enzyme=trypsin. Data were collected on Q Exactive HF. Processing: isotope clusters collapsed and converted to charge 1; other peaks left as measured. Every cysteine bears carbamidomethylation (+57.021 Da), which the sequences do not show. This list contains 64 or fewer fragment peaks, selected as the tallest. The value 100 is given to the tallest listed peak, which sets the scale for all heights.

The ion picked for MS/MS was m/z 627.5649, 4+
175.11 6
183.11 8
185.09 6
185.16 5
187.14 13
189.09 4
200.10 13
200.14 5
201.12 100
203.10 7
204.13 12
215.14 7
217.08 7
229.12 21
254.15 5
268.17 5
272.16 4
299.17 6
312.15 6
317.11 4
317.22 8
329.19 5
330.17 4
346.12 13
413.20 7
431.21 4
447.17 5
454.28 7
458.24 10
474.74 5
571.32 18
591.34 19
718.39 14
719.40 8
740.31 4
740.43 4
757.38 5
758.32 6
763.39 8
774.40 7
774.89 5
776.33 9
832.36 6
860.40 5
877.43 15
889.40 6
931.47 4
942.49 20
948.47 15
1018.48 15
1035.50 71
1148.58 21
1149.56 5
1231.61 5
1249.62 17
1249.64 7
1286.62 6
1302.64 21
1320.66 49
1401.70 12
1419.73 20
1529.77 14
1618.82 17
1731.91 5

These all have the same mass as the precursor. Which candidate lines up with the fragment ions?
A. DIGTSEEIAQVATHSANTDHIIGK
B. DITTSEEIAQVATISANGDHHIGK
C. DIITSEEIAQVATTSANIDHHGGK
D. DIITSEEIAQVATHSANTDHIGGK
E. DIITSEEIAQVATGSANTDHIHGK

Pick B, DITTSEEIAQVATISANGDHHIGK. Matches (b and y ions) = 3 for A, 21 for B, 8 for C, 3 for D and 5 for E.

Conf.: 99%
Annotation:
175.11 int(TT-28)
185.09 int(TT-18)
187.14 int(IT-28)
189.09 int(TS)
200.10 int(AQ)
201.12 a2
203.10 int(TT)
204.13 y2
215.14 int(IT)
217.08 int(SE)
229.12 b2
254.15 int(VAT-18)
272.16 int(VAT)
299.17 int(AQV)
312.15 b3-18
317.22 y3
330.17 b3
346.12 int(SEE)
413.20 b4-18
431.21 b4
447.17 int(TSEE)
454.28 y4
474.74 y9^2
591.34 y5
758.32 b7-18
763.39 y7
774.40 y15^2
776.33 b7
860.40 y8-17
877.43 y8
889.40 b8
948.47 y9
1018.48 y10-17
1035.50 y10
1148.58 y11
1231.61 y12-18
1249.62 y12
1302.64 y13-18
1320.66 y13
1401.70 y14-18
1419.73 y14
1529.77 y15-18
1618.82 y16
1731.91 y17